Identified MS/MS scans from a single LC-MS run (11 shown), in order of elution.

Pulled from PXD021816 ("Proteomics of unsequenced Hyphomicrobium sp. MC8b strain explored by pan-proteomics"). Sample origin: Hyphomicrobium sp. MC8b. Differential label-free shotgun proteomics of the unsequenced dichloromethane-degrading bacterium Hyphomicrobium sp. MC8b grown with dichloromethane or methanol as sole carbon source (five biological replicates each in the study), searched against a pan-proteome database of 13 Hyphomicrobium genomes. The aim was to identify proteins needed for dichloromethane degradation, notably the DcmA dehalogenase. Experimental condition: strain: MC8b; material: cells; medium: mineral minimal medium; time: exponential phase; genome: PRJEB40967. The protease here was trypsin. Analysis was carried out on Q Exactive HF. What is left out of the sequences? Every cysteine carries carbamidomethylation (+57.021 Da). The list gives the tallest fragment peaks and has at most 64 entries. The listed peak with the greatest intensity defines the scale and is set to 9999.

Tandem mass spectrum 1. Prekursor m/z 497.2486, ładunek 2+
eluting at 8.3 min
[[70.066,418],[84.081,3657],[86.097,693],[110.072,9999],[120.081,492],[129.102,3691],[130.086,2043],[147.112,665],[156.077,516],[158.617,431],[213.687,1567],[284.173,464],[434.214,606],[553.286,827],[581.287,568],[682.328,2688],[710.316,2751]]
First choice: RYNFEHK
P(correct): 98%
Precursor error: -0.2 ppm
Bond coverage: 4 of 6
Order not fixed by the main ion series: R1-N3
Matched peaks: 147.112 is y1, 284.173 is y2, 434.214 is b3, 581.287 is b4, 710.316 is b5, 129.102 is y1-H2O, 130.086 is y1-NH3, 553.286 is a4, 682.328 is a5, 84.081 is imm. K-NH3, 110.072 is imm. H, 120.081 is imm. F

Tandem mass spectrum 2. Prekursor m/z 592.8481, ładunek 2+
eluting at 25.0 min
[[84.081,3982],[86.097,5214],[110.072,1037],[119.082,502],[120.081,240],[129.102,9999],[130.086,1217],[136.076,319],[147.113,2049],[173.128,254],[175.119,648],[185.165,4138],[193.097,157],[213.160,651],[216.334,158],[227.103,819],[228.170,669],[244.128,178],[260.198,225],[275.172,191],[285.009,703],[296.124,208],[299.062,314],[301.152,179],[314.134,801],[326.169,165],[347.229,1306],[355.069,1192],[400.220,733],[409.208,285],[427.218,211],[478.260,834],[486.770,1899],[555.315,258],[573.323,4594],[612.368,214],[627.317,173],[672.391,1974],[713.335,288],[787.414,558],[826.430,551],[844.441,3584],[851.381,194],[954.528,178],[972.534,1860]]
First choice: IVKGDVPESLK
P(correct): 99%
Precursor error: +0.3 ppm
Bond coverage: 8 of 10
Order not fixed by the main ion series: I1-V2, P7-E8
Matched peaks: 147.113 is y1, 260.198 is y2, 347.229 is y3, 573.323 is y5, 672.391 is y6, 787.414 is y7, 844.441 is y8, 972.534 is y9, 486.770 is y9++, 213.160 is b2, 612.368 is b6, 129.102 is y1-H2O, 130.086 is y1-NH3, 555.315 is y5-H2O, 826.430 is y8-H2O, 954.528 is y9-H2O, 478.260 is y9-NH3++, 185.165 is a2, 227.103 is internal PE, 228.170 is internal VK, 296.124 is internal PES-H2O, 301.152 is internal KGD, 314.134 is internal PES, 326.169 is internal VPE, 400.220 is internal VKGD, 427.218 is internal PESL, 84.081 is imm. K-NH3, 86.097 is imm. L/I

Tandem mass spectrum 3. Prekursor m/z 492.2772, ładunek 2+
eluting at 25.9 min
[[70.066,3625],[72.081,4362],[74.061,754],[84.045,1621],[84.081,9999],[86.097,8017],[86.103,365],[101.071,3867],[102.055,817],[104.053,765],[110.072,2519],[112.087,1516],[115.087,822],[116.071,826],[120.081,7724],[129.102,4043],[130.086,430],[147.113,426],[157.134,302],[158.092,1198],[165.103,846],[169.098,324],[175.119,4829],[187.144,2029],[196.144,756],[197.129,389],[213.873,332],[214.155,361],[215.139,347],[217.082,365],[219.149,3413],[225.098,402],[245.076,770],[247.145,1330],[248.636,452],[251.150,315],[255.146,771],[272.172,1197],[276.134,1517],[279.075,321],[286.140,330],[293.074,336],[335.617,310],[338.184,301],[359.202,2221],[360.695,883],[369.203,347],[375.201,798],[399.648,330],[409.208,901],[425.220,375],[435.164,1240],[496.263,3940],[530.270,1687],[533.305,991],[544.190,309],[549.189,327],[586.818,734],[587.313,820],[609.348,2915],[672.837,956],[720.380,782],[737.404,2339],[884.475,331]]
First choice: VFQIHSPR
P(correct): 99%
Precursor error: +5.1 ppm
Bond coverage: 7 of 7
Order not fixed by the main ion series: none
Matched peaks: 175.119 is y1, 272.172 is y2, 359.202 is y3, 496.263 is y4, 248.636 is y4++, 609.348 is y5, 737.404 is y6, 369.203 is y6++, 884.475 is y7, 247.145 is b2, 375.201 is b3, 158.092 is y1-NH3, 255.146 is y2-NH3, 720.380 is y6-NH3, 360.695 is y6-NH3++, 219.149 is a2, 225.098 is internal HS, 251.150 is internal IH, 276.134 is internal FQ, 338.184 is internal IHS, 70.066 is imm. P, 72.081 is imm. V, 84.045 is imm. Q-NH3, 86.097 is imm. L/I, 101.071 is imm. Q, 110.072 is imm. H, 112.087 is imm. R-NH3, 120.081 is imm. F

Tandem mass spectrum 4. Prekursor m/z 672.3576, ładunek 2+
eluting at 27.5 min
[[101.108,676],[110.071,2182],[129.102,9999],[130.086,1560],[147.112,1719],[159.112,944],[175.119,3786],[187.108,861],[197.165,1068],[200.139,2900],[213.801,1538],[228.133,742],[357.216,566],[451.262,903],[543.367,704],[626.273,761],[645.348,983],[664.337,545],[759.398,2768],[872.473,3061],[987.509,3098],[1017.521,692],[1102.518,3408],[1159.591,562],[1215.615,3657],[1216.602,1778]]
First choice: KLDDLNGHYIR
P(correct): 99%
Precursor error: +1.0 ppm
Bond coverage: 8 of 10
Order not fixed by the main ion series: G7-H8, Y9-I10
Matched peaks: 175.119 is y1, 451.262 is y3, 645.348 is y5, 759.398 is y6, 872.473 is y7, 987.509 is y8, 1102.518 is y9, 1215.615 is y10, 357.216 is b3, 101.108 is a1, 200.139 is internal LN-CO, 228.133 is internal LN, 110.071 is imm. H

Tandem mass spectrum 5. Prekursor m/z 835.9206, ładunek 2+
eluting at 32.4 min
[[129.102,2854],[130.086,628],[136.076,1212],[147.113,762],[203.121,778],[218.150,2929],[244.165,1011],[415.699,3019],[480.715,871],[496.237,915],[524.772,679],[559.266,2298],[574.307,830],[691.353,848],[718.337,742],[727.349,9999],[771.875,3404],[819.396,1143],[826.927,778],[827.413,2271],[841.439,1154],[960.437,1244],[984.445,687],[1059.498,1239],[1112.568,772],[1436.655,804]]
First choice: MVRGDRDFVVYDAK
P(correct): 90%
Precursor error: +1.2 ppm
Bond coverage: 5 of 13
Order not fixed by the main ion series: M1-D5, R6-D7, F8-V10, Y11-D12
Matched peaks: 147.113 is y1, 218.150 is y2, 496.237 is y4, 841.439 is y7, 1112.568 is y9, 559.266 is b5, 415.699 is b7++, 727.349 is b12++, 129.102 is y1-H2O, 130.086 is y1-NH3, 960.437 is b8-NH3, 480.715 is b8-NH3++, 1059.498 is b9-NH3, 1436.655 is b12-NH3, 718.337 is b12-H2O++, 203.121 is a2, 826.927 is precursor-H2O++, 827.413 is precursor-NH3++, 136.076 is imm. Y

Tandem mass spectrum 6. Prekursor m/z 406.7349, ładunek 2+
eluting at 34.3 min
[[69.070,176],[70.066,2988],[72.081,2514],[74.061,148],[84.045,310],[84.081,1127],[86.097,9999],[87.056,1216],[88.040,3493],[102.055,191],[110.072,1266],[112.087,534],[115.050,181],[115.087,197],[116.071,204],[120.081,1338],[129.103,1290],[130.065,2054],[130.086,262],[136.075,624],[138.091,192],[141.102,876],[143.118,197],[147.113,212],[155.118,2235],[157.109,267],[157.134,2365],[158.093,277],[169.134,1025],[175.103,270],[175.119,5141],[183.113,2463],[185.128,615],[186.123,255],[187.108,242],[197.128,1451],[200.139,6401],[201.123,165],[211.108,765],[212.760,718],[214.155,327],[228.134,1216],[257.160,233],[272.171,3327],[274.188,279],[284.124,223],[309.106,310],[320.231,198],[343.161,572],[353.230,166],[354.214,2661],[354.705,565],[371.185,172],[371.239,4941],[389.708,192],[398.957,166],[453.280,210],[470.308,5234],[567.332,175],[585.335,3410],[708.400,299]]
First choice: NLDVPVR
P(correct): 99%
Precursor error: +0.1 ppm
Bond coverage: 5 of 6
Order not fixed by the main ion series: N1-L2
Matched peaks: 175.119 is y1, 274.188 is y2, 371.239 is y3, 470.308 is y4, 585.335 is y5, 228.134 is b2, 343.161 is b3, 157.109 is y1-H2O, 158.093 is y1-NH3, 257.160 is y2-NH3, 353.230 is y3-H2O, 354.214 is y3-NH3, 453.280 is y4-NH3, 211.108 is b2-NH3, 87.056 is a1, 200.139 is a2, 169.134 is internal VP-CO, 197.128 is internal VP, 70.066 is imm. P, 72.081 is imm. V, 86.097 is imm. L/I, 88.040 is imm. D, 112.087 is imm. R-NH3

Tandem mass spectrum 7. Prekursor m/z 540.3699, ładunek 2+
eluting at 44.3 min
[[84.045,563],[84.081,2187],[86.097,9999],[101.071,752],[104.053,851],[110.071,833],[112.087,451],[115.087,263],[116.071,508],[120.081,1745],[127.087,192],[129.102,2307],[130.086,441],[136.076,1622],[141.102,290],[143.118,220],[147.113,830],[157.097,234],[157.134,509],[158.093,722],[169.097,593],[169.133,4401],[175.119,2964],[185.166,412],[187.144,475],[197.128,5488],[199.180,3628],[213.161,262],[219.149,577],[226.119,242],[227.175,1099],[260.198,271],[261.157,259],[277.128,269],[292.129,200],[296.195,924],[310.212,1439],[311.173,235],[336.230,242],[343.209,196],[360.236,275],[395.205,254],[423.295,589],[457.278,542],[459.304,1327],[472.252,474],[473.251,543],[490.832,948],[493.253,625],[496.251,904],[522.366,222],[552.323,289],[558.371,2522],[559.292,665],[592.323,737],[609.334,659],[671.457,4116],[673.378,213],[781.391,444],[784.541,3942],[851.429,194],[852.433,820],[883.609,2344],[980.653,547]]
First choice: VPVLLVVGKR
P(correct): 99%
Precursor error: +2.4 ppm
Bond coverage: 8 of 9
Order not fixed by the main ion series: G8-K9
Matched peaks: 175.119 is y1, 360.236 is y3, 459.304 is y4, 558.371 is y5, 671.457 is y6, 336.230 is y6++, 784.541 is y7, 883.609 is y8, 980.653 is y9, 490.832 is y9++, 197.128 is b2, 296.195 is b3, 522.366 is b5, 158.093 is y1-NH3, 343.209 is y3-NH3, 169.133 is a2, 129.102 is internal VG-CO, 157.097 is internal VG, 185.166 is internal VL-CO, 199.180 is internal LL-CO, 213.161 is internal VL, 227.175 is internal LL, 310.212 is internal PVL, 423.295 is internal PVLL, 84.081 is imm. K-NH3, 86.097 is imm. L/I, 112.087 is imm. R-NH3

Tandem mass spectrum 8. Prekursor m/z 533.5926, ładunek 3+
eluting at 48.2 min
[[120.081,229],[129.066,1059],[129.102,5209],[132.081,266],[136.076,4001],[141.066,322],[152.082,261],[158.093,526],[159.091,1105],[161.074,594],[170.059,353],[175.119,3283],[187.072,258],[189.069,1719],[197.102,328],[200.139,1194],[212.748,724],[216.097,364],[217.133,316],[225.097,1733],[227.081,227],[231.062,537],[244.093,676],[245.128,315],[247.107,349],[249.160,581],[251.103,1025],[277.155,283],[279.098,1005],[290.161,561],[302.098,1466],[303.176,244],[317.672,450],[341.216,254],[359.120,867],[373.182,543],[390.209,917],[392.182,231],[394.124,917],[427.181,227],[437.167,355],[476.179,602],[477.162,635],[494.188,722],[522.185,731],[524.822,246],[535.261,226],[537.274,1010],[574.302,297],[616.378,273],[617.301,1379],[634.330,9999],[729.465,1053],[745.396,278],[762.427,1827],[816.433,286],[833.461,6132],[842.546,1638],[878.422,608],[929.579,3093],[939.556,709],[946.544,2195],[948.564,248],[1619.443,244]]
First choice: MGADDYIAKPFSQR
P(correct): 99%
Precursor error: +0.1 ppm
Bond coverage: 9 of 13
Order not fixed by the main ion series: M1-G2, A3-Y6
Matched peaks: 175.119 is y1, 303.176 is y2, 390.209 is y3, 537.274 is y4, 634.330 is y5, 317.672 is y5++, 762.427 is y6, 833.461 is y7, 946.544 is y8, 189.069 is b2, 158.093 is y1-NH3, 373.182 is y3-NH3, 617.301 is y5-NH3, 745.396 is y6-NH3, 816.433 is y7-NH3, 161.074 is a2, 129.066 is internal GA, 187.072 is internal AD, 200.139 is internal AK, 216.097 is internal SQ, 217.133 is internal PF-CO, 231.062 is internal DD, 244.093 is internal GAD, 245.128 is internal PF, 249.160 is internal YI-CO, 251.103 is internal DY-CO, 277.155 is internal YI, 279.098 is internal DY, 302.098 is internal ADD, 359.120 is internal GADD, 392.182 is internal DYI, 394.124 is internal DDY, 120.081 is imm. F, 136.076 is imm. Y

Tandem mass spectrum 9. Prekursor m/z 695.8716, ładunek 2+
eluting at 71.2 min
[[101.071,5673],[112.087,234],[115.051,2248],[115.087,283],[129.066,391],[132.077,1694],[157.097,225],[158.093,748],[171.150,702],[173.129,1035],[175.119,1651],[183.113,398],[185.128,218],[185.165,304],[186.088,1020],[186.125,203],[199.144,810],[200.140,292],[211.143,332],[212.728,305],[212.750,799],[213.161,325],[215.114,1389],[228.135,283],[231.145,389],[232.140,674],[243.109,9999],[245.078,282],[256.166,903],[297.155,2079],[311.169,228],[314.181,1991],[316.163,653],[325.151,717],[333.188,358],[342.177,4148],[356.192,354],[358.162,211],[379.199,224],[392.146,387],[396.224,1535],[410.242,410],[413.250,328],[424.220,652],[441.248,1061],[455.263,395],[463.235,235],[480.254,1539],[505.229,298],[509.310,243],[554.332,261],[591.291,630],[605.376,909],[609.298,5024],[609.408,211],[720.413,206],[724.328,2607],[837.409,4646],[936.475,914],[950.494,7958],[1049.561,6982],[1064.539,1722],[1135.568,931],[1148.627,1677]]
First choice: GGQVVIIDEFTGR
P(correct): 99%
Precursor error: +2.5 ppm
Bond coverage: 11 of 12
Order not fixed by the main ion series: none
Matched peaks: 175.119 is y1, 232.140 is y2, 333.188 is y3, 480.254 is y4, 609.298 is y5, 724.328 is y6, 837.409 is y7, 950.494 is y8, 1049.561 is y9, 1148.627 is y10, 115.051 is b2, 243.109 is b3, 342.177 is b4, 441.248 is b5, 554.332 is b6, 158.093 is y1-NH3, 316.163 is y3-NH3, 463.235 is y4-NH3, 591.291 is y5-H2O, 325.151 is b4-NH3, 424.220 is b5-NH3, 215.114 is a3, 314.181 is a4, 413.250 is a5, 171.150 is internal VV-CO, 185.165 is internal VI-CO, 186.088 is internal GQ, 199.144 is internal VV, 200.140 is internal QV-CO, 213.161 is internal VI, 228.135 is internal QV, 245.078 is internal DE, 358.162 is internal IDE, 392.146 is internal DEF, 505.229 is internal IDEF, 101.071 is imm. Q, 112.087 is imm. R-NH3

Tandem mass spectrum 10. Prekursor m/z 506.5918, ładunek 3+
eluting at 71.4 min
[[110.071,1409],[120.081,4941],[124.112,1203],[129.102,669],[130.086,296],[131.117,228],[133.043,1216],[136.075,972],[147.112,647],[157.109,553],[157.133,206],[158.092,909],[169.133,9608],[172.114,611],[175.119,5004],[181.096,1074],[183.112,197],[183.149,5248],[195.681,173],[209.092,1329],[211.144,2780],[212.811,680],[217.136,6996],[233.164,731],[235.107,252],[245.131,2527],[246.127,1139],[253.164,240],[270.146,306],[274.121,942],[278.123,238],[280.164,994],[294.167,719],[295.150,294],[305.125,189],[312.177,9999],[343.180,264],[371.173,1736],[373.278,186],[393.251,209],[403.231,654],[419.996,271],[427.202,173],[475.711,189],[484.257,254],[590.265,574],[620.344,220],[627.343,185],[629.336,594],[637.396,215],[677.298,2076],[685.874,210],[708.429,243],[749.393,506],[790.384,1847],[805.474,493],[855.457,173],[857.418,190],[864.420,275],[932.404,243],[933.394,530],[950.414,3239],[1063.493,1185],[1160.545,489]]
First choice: LMLPLCLSYDHR
P(correct): 99%
Precursor error: +0.3 ppm
Bond coverage: 10 of 11
Order not fixed by the main ion series: L1-M2
Matched peaks: 175.119 is y1, 312.177 is y2, 427.202 is y3, 590.265 is y4, 677.298 is y5, 790.384 is y6, 950.414 is y7, 475.711 is y7++, 1063.493 is y8, 1160.545 is y9, 245.131 is b2, 157.109 is y1-H2O, 158.092 is y1-NH3, 294.167 is y2-H2O, 295.150 is y2-NH3, 932.404 is y7-H2O, 933.394 is y7-NH3, 217.136 is a2, 183.149 is internal LP-CO, 211.144 is internal LP, 246.127 is internal LC-CO, 274.121 is internal LC, 371.173 is internal PLC, 484.257 is internal LPLC, 110.071 is imm. H, 133.043 is imm. C(cam), 136.075 is imm. Y

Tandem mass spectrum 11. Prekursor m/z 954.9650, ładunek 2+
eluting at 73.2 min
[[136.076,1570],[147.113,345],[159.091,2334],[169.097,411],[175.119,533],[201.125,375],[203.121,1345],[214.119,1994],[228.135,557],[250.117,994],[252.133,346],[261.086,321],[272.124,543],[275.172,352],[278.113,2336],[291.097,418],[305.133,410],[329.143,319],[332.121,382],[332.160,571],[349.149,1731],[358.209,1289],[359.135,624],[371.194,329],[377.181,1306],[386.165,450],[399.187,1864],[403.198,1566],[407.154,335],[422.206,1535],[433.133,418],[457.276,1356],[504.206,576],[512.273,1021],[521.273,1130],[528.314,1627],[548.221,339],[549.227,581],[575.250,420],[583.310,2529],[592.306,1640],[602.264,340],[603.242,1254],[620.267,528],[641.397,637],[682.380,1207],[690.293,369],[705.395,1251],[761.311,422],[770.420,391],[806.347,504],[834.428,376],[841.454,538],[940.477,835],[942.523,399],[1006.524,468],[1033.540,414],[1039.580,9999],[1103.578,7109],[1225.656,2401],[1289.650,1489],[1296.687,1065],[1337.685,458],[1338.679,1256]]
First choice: GDVNYAWPTAEIAVM(ox)GAK
P(correct): 99%
Precursor error: +3.5 ppm
Bond coverage: 13 of 17
Order not fixed by the main ion series: G1-V3, T9-A10, G16-A17
Matched peaks: 147.113 is y1, 275.172 is y3, 422.206 is y4, 521.273 is y5, 592.306 is y6, 705.395 is y7, 834.428 is y8, 1006.524 is y10, 1103.578 is y11, 1289.650 is y12, 272.124 is b3, 386.165 is b4, 549.227 is b5, 620.267 is b6, 806.347 is b7, 201.125 is y2-NH3, 358.209 is y4-CH4SO, 457.276 is y5-CH4SO, 528.314 is y6-CH4SO, 641.397 is y7-CH4SO, 942.523 is y10-CH4SO, 1039.580 is y11-CH4SO, 1225.656 is y12-CH4SO, 1296.687 is y13-CH4SO, 602.264 is b6-H2O, 603.242 is b6-NH3, 329.143 is internal DVN, 349.149 is internal NYA, 377.181 is internal VNY, 399.187 is internal PTAE, 512.273 is internal PTAEI, 583.310 is internal PTAEIA, 136.076 is imm. Y, 159.091 is imm. W